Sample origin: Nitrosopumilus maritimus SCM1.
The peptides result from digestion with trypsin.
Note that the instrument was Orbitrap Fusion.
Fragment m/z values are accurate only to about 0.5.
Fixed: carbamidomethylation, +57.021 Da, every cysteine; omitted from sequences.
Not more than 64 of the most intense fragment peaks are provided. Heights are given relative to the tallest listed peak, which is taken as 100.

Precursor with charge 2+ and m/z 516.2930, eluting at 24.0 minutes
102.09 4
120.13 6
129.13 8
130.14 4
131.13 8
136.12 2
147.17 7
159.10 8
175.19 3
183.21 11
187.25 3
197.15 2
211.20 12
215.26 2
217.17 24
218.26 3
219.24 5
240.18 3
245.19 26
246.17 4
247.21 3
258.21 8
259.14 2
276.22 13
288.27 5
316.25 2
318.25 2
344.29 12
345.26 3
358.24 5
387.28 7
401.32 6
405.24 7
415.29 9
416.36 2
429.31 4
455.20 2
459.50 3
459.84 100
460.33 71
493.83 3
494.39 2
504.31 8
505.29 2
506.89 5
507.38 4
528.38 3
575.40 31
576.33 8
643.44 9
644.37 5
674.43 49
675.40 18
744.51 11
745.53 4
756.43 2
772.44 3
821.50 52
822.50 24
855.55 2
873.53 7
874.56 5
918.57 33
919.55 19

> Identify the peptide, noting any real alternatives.
IPFVAVEEK (confidence 0.99)

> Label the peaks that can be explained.
459.84 (y8^2), 821.50 (y7), 674.43 (y6), 918.57 (y8), 575.40 (y5), 822.50 (y7 iso1), 919.55 (y8 iso1), 675.40 (y6 iso1), 276.22 (y2), 211.20 (b2), 183.21 (a2), 129.13 (y1-H2O), 576.33 (y5 iso1), 504.31 (y4), 258.21 (y2-H2O), 405.24 (y3), 147.17 (y1), 387.28 (y3-H2O), 120.13 (imm F), 358.24 (b3), 288.27 (y5^2), 429.31 (a4), 507.38 (prec-H2O^2), 528.38 (b5), 505.29 (y4 iso1), 756.43 (b7)

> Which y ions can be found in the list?
y1, y2, y3, y4, y5, y6, y7 and y8.

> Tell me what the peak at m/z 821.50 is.
m/z 821.50 is identified as y7, representing the last 7 residues (FVAVEEK), charge 1+.

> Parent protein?
Formyl transferase domain protein (Nmar_0223, A9A2Z1), residues 142 to 150.

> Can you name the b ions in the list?
b2, b3, b5 and b7.